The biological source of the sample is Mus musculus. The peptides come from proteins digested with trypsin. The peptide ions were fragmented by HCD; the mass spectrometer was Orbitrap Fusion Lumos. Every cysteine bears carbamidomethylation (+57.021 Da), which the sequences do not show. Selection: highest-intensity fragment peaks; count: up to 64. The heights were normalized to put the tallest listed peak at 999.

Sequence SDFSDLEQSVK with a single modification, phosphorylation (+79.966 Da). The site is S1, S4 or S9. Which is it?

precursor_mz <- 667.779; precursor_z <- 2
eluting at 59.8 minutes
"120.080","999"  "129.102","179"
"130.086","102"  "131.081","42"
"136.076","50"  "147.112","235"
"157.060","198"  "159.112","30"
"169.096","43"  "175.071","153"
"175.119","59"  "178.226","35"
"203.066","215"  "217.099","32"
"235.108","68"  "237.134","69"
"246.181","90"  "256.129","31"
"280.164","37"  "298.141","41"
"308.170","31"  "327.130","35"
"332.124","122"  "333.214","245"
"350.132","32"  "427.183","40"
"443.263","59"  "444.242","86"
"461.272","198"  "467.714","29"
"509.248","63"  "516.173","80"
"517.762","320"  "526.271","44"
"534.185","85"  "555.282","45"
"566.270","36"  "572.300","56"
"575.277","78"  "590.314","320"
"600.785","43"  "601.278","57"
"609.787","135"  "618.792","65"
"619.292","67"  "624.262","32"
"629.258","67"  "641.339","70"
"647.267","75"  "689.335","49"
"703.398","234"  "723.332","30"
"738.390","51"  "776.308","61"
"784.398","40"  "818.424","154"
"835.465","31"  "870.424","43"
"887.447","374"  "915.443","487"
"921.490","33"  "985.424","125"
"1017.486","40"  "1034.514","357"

It is S4, and not S1, that fits b2 at 203.066, y10²⁺ at 624.262 and y8 at 985.424. S4 accounts for y3 at 333.214, y5 at 590.314 and y6 at 703.398, which S9 cannot do. It is on S4, making the peptide SDFS(ph)DLEQSVK.

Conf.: secure
Peak identities: 147.11 = y1; 246.18 = y2; 333.21 = y3; 461.27 = y4; 590.31 = y5; 703.40 = y6; 818.42 = y7; 985.42 = y8; 624.26 = y10²⁺; 203.07 = b2; 350.13 = b3; 129.10 = y1-H2O; 130.09 = y1-NH3; 443.26 = y4-H2O; 444.24 = y4-NH3; 572.30 = y5-H2O; 887.45 = y8-H3PO4; 1034.51 = y9-H3PO4; 517.76 = y9-H3PO4²⁺; 575.28 = y10-H3PO4²⁺; 332.12 = b3-H2O; 534.19 = b5-H3PO4; 647.27 = b6-H3PO4; 776.31 = b7-H3PO4; 175.07 = a2; 618.79 = precursor-H3PO4²⁺; 120.08 = imm. F; 619.29 = precursor-H3PO4²⁺+i